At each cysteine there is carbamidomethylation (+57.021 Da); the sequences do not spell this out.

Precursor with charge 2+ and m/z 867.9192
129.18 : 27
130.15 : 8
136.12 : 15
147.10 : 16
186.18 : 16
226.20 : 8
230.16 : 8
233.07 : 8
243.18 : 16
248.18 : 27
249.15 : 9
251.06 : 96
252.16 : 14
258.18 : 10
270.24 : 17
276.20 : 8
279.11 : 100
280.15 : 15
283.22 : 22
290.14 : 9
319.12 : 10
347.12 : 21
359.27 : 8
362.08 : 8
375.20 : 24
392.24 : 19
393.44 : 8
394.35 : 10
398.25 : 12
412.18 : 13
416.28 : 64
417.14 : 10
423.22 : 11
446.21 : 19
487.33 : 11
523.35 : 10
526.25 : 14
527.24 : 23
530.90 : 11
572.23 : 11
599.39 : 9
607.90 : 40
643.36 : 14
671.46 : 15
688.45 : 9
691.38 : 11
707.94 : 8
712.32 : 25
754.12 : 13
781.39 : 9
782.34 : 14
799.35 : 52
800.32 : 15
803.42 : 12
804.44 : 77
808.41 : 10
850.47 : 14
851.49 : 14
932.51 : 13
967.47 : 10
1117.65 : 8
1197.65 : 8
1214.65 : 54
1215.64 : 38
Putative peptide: N[Deamidated]YLEPGKECVQPATK (fairly confident)
Precursor error: -3.2 ppm
Cleavages seen: 11 of 14
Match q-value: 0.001
Protein match: Sarcoplasmic/endoplasmic reticulum calcium ATPase 2 (ATP2A2, P16615)
Measured neutral mass: 1733.824 Da
Order not shown by the fragments: N1-Y2, E8-C9, V10-Q11
Matched peaks:
129.18  y1-18
136.12  Y immonium
147.10  y1
230.16  y2-18
248.18  y2
251.06  a2
279.11  b2
319.12  y3
375.20  b3-17
392.24  b3
398.25  y4-18
416.28  y4
417.14  y4 M+1
530.90  y9^2
607.90  y11^2
643.36  y6
803.42  y7 or b7
932.51  y8
1117.65  y10
1197.65  y11-17
1214.65  y11
1215.64  y11 M+1

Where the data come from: Origin (species): Homo sapiens. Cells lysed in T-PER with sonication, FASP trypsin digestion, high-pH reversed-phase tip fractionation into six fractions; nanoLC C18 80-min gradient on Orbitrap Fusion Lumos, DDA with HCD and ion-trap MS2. Conditions of this sample: run type: fraction series; strain: HCCLM3; material: cultured cells; health: hepatocellular carcinoma; medium: DMEM with 10% fetal bovine serum; extract: whole-cell lysate tryptic peptides, high-pH reversed-phase fractionated; fraction: 2. enzyme=trypsin. The fragmentation method was HCD. Low-resolution MS/MS; allow 0.5 m/z on fragment masses.